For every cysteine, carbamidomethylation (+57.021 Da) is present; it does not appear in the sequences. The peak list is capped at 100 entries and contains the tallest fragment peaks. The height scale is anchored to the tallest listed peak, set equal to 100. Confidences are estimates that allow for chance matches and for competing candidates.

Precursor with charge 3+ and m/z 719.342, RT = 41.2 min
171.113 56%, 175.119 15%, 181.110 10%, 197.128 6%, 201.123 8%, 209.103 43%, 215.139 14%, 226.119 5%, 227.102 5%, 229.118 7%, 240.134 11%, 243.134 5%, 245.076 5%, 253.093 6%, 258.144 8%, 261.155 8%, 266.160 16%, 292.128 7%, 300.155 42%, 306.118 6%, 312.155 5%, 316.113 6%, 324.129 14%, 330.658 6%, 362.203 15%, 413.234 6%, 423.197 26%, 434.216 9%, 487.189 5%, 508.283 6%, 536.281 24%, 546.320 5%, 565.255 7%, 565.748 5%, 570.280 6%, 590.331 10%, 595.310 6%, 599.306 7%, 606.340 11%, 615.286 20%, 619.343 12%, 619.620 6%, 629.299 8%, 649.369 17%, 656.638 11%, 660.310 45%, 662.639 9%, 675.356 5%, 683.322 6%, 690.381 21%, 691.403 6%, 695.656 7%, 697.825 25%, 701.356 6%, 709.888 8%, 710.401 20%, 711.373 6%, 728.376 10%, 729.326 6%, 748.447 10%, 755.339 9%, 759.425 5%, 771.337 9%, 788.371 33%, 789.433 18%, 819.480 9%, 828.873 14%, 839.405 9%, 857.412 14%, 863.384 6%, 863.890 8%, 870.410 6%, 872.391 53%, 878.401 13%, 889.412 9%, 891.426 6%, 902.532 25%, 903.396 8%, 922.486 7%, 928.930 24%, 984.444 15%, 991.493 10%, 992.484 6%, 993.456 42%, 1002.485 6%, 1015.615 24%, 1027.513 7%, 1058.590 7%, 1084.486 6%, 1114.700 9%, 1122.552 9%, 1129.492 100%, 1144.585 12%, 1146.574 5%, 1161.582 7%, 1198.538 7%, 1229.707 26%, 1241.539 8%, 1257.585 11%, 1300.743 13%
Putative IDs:
* AVELSFDHKPEDQPEMQR (99%)
Modified residues: none
Formula: C92H142N26O32S
Monoisotopic mass: 2155.0004 Da
Intensity explained: 49%
Bond coverage: 14 of 17
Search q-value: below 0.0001
Observed mass: 2155.004 Da
Explained peaks:
  171.11 b2
  175.12 y1
  201.12 LS internal
  215.14 EL-CO internal
  226.12 QP internal
  227.10 PE internal
  229.12 VE internal
  243.13 EL internal
  245.08 ED internal
  253.09 DH internal
  266.16 HK internal
  300.16 b3
  330.66 y5++
  413.23 b4
  434.22 y3
  487.19 SFDH internal
  565.26 y9++
  619.62 y15+++
  629.30 y10++
  660.31 y5
  662.64 y16+++
  695.66 y17+++
  697.83 y11++
  755.34 y12++
  771.34 y6-NH3
  788.37 y6
  828.87 y13++
  863.38 y14-H2O++
  863.89 y14-H2O++ iso1
  872.39 y14++
  903.40 y7
  928.93 y15++
  984.44 y16-H2O++
  993.46 y16++
  1027.51 b9
  1129.49 y9
  1257.59 y10
Probable co-eluting peptide: HADVIIVAGTVTNK, 2+, precursor 719.40. Ions: b2 209.10, y2 261.16, b3 324.13, y3 362.20, b4 423.20, b5 536.28, y6 619.34, b6 649.37, y7 690.38, y9 902.53, y10 1015.62, y12 1229.71, y13 1300.74

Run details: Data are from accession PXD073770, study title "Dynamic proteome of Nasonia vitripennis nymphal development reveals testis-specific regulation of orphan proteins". Source species: Nasonia vitripennis. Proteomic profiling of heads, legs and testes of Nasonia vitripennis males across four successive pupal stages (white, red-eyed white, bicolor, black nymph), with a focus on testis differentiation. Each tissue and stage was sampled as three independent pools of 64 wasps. Digest: trypsin. Note that the instrument was Q Exactive HF.